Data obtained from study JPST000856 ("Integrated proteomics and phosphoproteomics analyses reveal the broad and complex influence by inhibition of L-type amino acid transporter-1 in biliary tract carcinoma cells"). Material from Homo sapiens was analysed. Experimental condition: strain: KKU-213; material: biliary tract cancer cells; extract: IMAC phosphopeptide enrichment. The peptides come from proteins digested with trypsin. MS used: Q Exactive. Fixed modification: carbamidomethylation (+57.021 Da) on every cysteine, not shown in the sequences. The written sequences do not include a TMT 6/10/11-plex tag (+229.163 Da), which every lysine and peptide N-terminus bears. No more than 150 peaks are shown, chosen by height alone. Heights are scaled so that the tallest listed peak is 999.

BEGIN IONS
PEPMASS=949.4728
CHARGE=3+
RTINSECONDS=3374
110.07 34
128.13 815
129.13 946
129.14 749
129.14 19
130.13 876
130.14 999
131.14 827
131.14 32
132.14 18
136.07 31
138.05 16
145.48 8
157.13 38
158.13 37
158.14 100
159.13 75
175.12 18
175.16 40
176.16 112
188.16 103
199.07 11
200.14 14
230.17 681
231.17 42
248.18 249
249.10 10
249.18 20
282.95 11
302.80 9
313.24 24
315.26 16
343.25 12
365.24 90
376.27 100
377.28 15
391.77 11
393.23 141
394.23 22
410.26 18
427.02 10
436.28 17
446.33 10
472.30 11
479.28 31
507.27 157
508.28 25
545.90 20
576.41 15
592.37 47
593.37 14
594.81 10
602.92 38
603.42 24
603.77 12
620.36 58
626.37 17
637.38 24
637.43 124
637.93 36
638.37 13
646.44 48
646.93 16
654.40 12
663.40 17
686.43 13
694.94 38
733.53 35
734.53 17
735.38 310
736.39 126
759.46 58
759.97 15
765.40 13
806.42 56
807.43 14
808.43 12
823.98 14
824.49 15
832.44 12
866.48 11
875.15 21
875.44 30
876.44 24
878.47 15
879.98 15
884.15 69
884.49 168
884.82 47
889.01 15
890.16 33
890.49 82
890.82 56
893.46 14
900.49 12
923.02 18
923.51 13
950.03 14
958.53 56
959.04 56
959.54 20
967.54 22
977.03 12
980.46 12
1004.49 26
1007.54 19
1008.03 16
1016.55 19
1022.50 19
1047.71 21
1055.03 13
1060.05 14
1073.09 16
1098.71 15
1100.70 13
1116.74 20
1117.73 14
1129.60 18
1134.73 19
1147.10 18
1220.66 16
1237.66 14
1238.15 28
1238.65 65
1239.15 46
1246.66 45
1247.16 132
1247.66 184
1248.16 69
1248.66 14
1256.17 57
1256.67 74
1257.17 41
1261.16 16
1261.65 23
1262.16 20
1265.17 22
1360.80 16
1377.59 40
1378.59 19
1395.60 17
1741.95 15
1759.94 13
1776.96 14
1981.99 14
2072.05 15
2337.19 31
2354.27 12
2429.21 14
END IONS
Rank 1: YNLDAS[Phospho]EEEDS[Phospho]NKKK
Confidence: 99%
Mods: phosphorylation on S6 and phosphorylation on S11; Theoretical neutral mass: 2845.3959 Da; Precursor error: +0.2 ppm; Share of listed intensity explained: 70%; Species: Homo sapiens
Annotated peaks:
reporter 128.13
reporter 129.13
reporter 129.14
reporter 129.14
reporter 130.13
reporter 130.14
reporter 131.14
reporter 131.14
reporter isotope 132.14
imm Y 136.07
intact tag 230.17
intact tag isotope 231.17
a1 365.24
y1 376.27
y1 isotope 377.28
b1 393.23
b1 isotope 394.23
a2 479.28
b2 507.27
b2 isotope 508.28
y3++ 545.90
a3 592.37
a3 isotope 593.37
y4++ 602.92
y4++ isotope 603.42
b3 620.36
y5-H3PO4++ 637.43
y5-H3PO4++ isotope 637.93
y6-H3PO4++ 694.94
y2 733.53
y2 isotope 734.53
b4 735.38
b4 isotope 736.39
y7-H3PO4++ 759.46
y7-H3PO4++ isotope 759.97
b5 806.42
b5 isotope 807.43
b5 2nd isotope 808.43
y8-H3PO4++ 823.98
y8-H3PO4++ isotope 824.49
b6-H3PO4 875.44
b6-H3PO4 isotope 876.44
b7-H3PO4 1004.49
b10-H3PO4 1377.59
b10-H3PO4 isotope 1378.59